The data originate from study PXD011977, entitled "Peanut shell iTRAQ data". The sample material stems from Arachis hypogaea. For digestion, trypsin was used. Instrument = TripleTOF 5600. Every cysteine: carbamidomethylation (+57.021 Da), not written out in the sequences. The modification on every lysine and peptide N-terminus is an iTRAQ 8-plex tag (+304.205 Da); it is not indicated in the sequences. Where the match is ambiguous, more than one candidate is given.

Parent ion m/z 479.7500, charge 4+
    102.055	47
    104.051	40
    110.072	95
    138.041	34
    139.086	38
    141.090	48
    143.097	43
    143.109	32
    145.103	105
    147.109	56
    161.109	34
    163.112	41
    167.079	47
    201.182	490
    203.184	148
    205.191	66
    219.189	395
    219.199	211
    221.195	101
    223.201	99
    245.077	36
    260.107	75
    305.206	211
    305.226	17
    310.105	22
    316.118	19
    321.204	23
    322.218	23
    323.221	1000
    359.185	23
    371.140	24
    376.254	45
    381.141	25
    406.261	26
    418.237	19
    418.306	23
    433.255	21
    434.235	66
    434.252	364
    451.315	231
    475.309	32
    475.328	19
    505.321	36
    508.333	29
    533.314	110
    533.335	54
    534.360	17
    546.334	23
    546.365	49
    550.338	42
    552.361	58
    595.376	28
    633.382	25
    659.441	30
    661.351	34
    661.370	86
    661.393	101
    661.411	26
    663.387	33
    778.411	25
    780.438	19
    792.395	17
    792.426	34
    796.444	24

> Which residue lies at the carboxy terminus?
K (lysine).

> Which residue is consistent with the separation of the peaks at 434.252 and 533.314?
Gap: 99.062 | Match: valine (V) | Residue mass: 99.068

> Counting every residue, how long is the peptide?
Number of residues: 11.

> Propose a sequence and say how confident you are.
EVQMQEADETK
Reliability: very strong

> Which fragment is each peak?
102.055 (immonium E), 104.051 (immonium M), 406.261 (a(1)), 434.235 (y(5)++), 434.252 (b(1)), 451.315 (y(1)), 505.321 (a(2)), 533.314 (b(2)), 534.360 (y(2)-H2O), 552.361 (y(2)), 633.382 (a(3)), 661.393 (b(3)), 663.387 (y(3)-H2O), 778.411 (y(4)-H2O), 792.426 (b(4)), 796.444 (y(4))

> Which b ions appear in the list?
b1, b2, b3 and b4.

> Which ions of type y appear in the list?
y1, y2, y4 and y5.

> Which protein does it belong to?
MBD domain-containing protein (Ahy_B01g055378, A0A445AW10), residues 202 to 212 (not unique: other genes encoding it, 1).

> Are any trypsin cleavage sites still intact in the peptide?
No site was missed.